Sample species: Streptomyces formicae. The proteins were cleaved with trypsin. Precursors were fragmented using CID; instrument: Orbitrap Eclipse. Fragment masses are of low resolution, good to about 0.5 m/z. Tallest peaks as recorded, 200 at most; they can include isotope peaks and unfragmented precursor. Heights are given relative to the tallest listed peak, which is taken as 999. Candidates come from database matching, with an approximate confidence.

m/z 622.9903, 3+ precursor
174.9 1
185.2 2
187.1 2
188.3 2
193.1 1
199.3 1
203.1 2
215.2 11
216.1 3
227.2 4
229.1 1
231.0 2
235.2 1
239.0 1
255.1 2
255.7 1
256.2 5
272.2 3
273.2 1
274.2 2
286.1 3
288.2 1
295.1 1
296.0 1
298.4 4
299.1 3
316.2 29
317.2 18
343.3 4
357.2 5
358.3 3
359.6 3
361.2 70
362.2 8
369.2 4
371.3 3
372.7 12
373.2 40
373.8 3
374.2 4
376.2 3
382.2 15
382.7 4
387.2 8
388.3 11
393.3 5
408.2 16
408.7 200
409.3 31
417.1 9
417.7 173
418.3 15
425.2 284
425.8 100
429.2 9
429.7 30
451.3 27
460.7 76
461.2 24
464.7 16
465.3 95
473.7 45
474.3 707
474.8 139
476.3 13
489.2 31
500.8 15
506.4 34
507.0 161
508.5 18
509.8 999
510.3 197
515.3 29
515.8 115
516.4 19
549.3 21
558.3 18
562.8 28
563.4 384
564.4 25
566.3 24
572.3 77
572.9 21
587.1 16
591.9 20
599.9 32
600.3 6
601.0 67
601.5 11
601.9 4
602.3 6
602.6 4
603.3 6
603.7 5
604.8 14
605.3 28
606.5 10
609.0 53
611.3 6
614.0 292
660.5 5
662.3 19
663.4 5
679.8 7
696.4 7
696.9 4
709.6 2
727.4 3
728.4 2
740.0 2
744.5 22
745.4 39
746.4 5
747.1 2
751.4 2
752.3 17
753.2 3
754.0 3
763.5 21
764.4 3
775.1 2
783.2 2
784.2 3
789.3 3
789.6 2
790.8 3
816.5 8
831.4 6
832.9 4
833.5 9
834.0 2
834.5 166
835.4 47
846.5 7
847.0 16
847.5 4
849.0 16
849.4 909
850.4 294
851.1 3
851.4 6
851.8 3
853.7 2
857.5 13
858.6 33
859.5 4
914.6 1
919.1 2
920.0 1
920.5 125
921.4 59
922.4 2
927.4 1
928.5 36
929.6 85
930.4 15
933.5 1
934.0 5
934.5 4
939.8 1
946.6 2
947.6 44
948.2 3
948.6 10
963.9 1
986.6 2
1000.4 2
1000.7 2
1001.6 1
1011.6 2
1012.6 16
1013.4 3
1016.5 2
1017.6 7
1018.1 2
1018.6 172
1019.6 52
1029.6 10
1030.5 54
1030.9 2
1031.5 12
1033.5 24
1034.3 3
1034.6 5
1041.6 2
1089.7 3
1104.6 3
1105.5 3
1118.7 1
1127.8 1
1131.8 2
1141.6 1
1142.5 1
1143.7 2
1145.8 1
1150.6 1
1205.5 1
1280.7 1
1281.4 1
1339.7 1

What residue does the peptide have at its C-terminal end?
R = arginine.

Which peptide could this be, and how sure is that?
(+304.21)-DELTALAPEFDWR - 0.99

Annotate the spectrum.
y2 +WR 361.2 | y6 849.4 | y6^2 425.2 | y7 +A 920.5 | y7^2 460.7 | y8 +L 1033.5 | b2 +(+304.21)-DE 549.3 | b4 +LT 763.5 | b5 +A 834.5 | b5^2 417.7 | b6 +L 947.6 | b6^2 474.3 | b7 +A 1018.6 | b7^2 509.8 | y4-H2O 605.3 | b6-H2O 929.6 | b6-H2O^2 465.3 | b9-H2O^2 614.0 | y2 iso1 362.2 | y4-H2O iso1 606.5 | b4 iso1 764.4 | b5 iso1 835.4 | y6 iso1 850.4 | y7 iso1 921.4 | b6-H2O iso1 930.4 | b7 iso1 1019.6 | y8 iso1 1034.3

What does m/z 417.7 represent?
The ion at m/z 417.7 is b5^2, corresponding to the first 5 residues (DELTA), charge 2+.

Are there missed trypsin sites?
No, none.

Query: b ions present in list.
b2, b4, b5, b6 and b7.

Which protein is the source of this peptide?
Peptidase, M13 family (PepO) (KY5_7856, A0A291QN07), residues 230 to 242.